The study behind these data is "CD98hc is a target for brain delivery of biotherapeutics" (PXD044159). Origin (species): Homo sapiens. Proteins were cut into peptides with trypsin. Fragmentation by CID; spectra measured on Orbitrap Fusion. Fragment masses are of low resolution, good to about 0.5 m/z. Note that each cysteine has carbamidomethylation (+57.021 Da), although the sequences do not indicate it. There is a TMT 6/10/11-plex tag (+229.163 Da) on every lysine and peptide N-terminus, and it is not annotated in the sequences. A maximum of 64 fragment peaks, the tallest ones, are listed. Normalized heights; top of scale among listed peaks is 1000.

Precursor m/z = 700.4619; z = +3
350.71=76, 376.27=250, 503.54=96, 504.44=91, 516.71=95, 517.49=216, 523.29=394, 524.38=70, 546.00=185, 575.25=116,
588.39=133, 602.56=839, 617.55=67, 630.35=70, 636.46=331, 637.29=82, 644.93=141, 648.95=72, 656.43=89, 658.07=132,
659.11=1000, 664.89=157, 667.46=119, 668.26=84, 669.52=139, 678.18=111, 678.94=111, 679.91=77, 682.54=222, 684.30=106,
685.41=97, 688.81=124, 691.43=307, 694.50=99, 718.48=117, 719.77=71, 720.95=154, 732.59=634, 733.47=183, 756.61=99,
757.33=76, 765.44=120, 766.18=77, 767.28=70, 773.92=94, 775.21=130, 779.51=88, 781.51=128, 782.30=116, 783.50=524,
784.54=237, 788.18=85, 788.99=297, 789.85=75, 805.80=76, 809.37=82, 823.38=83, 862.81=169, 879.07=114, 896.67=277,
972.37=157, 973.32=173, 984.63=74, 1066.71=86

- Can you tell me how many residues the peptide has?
  12 residues long.

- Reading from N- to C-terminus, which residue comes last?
  K, lysine.

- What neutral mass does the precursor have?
  2098.364 Da, which is the difference m/z − 1.00728 multiplied by 3.

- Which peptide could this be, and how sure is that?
  LKPVHGLIFLFK
ID confidence: confident
Also possible: none in contention

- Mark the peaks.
  376.27,y_1
523.29,y_2
636.46,y_3
783.50,y_4
1066.71,y_7
879.07,y_11(2+)
350.71,b_2(2+)
517.49,b_5(2+)
546.00,b_6(2+)
659.11,b_8(2+)
732.59,b_9(2+)
788.99,b_10(2+)
862.81,b_11(2+)
682.54,b_2-H2O
602.56,y_8(2+) or b_7(2+)
896.67,b_4 or y_5
694.50,prec-H2O(3+)
524.38,y_2 iso1
637.29,y_3 iso1
784.54,y_4 iso1

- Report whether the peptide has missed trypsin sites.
  The peptide contains none.

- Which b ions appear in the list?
  b2, b5, b6, b8, b9, b10 and b11.